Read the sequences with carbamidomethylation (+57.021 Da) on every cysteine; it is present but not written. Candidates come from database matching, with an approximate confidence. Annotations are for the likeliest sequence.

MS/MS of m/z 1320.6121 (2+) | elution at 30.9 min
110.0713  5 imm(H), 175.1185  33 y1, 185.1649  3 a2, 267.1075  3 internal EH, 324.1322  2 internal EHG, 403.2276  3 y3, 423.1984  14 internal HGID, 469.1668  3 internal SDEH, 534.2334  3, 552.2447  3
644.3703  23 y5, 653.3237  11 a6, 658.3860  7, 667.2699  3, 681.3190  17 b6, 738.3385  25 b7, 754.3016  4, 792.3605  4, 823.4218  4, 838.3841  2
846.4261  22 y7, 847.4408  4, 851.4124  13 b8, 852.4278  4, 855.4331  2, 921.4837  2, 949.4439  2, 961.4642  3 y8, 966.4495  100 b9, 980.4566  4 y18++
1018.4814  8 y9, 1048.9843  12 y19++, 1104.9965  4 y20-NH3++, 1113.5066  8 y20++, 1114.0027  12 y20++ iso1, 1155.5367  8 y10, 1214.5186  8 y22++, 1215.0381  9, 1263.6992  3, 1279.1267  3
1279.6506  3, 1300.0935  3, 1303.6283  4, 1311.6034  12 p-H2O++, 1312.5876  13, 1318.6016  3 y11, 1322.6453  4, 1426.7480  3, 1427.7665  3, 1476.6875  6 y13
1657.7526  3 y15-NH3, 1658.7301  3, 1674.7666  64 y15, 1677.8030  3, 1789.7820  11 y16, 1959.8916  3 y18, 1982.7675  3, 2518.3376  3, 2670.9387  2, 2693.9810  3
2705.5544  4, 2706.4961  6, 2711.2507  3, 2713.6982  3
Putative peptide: VISDEHGIDPTGTYHGDSDLQLDR
Conf.: confident
Next best: nothing close
Modifications: none | Calculated monoisotopic mass: 2639.2100 Da | Mass error: -0.1 ppm | Share of listed intensity explained: 78% | Bond coverage: 16 of 23 | Source protein: Tubulin beta chain (TUBB, P07437) | Position in protein: 23-46 | Taxon: Homo sapiens | Measured neutral mass: 2639.210 Da

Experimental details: Biological source: Homo sapiens. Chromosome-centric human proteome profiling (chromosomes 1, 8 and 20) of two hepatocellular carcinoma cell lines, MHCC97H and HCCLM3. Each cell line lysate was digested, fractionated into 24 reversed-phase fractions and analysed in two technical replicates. Sample conditions: run type: fraction series; strain: MHCC97H; material: cells; health: hepatocellular carcinoma; method: Q Exactive, data-dependent LC-MS/MS. How were the ions fragmented? By HCD.